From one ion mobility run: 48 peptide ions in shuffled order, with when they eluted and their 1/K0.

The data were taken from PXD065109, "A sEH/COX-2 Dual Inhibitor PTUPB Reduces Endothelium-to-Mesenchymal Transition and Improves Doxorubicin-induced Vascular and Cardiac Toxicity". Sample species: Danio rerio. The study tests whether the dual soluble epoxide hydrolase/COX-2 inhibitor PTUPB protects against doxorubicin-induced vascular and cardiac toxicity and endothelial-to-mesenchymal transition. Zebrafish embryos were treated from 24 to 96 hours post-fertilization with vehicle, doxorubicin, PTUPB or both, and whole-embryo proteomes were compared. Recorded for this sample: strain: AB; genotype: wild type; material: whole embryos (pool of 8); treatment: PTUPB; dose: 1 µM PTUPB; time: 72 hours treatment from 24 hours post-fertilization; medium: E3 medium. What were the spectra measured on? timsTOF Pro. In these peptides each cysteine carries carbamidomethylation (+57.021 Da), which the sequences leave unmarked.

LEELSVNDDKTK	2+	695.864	25.1	0.978
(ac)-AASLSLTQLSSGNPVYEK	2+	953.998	52.8	1.177
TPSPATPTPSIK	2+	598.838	42.4	0.859
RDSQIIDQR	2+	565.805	20.4	0.863
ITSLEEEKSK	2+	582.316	19.9	0.887
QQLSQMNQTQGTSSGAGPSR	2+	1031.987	23.2	1.134
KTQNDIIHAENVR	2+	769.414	23.8	0.997
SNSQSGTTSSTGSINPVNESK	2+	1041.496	24.4	1.122
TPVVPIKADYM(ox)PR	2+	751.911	67.6	1.067
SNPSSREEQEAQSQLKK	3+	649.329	21.7	0.858
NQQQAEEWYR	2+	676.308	27.6	0.912
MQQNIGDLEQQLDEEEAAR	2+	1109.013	55.2	1.175
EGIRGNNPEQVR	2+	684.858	20.6	0.914
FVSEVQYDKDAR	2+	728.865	25.9	1.013
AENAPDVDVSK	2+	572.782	23.2	0.845
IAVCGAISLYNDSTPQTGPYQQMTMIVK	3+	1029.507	66.8	0.961
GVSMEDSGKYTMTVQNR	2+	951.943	58.4	1.118
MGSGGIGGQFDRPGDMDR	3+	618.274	62.5	0.794
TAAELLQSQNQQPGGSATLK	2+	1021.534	49.9	1.135
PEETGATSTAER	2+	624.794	17.4	0.865
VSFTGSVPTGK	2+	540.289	48.4	0.818
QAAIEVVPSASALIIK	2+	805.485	67.4	1.026
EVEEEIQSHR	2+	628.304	21.2	0.891
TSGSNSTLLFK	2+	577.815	33.6	0.849
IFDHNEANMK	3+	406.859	23.5	0.717
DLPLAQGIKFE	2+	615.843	65.0	0.904
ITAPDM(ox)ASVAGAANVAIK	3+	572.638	51.6	0.863
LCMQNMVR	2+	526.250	31.7	0.847
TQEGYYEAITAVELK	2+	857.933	61.4	1.071
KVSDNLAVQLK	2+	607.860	30.7	0.897
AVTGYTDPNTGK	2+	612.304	21.8	0.869
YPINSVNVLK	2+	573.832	57.9	0.879
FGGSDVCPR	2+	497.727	23.3	0.772
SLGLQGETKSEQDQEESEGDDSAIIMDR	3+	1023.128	62.4	0.972
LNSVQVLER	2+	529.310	31.4	0.811
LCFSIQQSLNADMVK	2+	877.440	66.5	1.067
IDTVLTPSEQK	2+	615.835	29.5	0.884
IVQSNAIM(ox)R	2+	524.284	22.0	0.841
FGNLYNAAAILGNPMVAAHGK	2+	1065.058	68.2	1.250
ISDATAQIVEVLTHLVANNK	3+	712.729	68.9	0.917
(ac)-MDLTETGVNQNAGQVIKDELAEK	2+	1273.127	62.2	1.301
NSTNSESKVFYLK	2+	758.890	31.0	1.019
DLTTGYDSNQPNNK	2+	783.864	23.8	1.000
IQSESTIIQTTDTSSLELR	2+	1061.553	56.6	1.149
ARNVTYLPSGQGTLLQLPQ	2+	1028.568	66.3	1.170
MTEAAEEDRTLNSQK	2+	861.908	21.7	1.077
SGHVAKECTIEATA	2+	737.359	22.1	0.954
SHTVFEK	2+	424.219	19.3	0.753